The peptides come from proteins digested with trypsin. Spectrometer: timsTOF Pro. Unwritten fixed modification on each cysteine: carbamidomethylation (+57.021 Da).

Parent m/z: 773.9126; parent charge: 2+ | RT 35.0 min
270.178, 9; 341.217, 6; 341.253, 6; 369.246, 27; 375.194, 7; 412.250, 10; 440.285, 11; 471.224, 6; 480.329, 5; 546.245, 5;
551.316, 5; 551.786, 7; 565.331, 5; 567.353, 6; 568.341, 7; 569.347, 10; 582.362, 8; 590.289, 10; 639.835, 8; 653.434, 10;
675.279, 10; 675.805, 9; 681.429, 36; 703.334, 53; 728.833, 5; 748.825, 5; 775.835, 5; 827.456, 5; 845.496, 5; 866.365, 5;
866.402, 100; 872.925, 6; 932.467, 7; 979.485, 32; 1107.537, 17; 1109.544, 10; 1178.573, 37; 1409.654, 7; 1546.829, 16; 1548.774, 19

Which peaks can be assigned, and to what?
375.194 is y3 +AER | 703.334 is y7 | 866.402 is y8 +Y | 979.485 is y9 +I | 1107.537 is y10 +Q | 1178.573 is y11 +A | 270.178 is b3 +GVL | 369.246 is b4 +V | 440.285 is b5 +A | 568.341 is b6 +Q | 681.429 is b7 +I | 551.316 is b6-NH3 | 827.456 is b8-NH3 | 341.253 is a4 | 653.434 is a7 | 412.250 is int LVAQ

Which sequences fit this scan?
GVLVAQIYPGSSAER [very high]

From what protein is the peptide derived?
DegP/HtrA-family serine protease (CCNA_01341, A0A0H3C696), residues 299 to 313.